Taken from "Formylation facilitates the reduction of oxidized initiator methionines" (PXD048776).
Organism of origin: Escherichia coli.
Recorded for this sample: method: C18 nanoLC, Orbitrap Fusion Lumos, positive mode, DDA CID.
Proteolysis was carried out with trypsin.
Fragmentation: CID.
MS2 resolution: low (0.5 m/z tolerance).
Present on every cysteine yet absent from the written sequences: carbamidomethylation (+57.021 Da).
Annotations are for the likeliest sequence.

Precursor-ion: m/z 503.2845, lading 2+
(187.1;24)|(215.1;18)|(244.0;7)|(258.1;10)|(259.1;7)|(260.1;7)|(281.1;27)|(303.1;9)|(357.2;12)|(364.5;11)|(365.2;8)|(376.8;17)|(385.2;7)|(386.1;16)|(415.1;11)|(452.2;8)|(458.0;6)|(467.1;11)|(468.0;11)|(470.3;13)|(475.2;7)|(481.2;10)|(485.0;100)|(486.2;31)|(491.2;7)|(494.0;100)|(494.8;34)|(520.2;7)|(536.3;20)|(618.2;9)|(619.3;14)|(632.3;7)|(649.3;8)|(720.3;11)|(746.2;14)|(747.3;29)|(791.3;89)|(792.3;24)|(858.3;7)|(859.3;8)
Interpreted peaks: [(536.3, "y4"), (649.3, "y5 +L"), (720.3, "y6 +A"), (791.3, "y7 +A"), (215.1, "b2 +TI"), (357.2, "b4 +AA"), (470.3, "b5 +L"), (859.3, "b8 +YPE"), (632.3, "y5-NH3"), (452.2, "b5-H2O"), (187.1, "a2"), (258.1, "a3 or y2-H2O"), (494.0, "prec-H2O++"), (792.3, "y7 iso1")]
Top candidate: TIAALYPEK 99%
Mods: none; Formula: C47H76N10O14; Theoretical neutral mass: 1004.5542 Da; Precursor error: +0.2 ppm; Bonds covered: 5 of 8; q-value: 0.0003; Protein's organism: Escherichia coli; Neutral mass: 1004.554 Da; Order not fixed by the main ion series: T1-I2, Y6-E8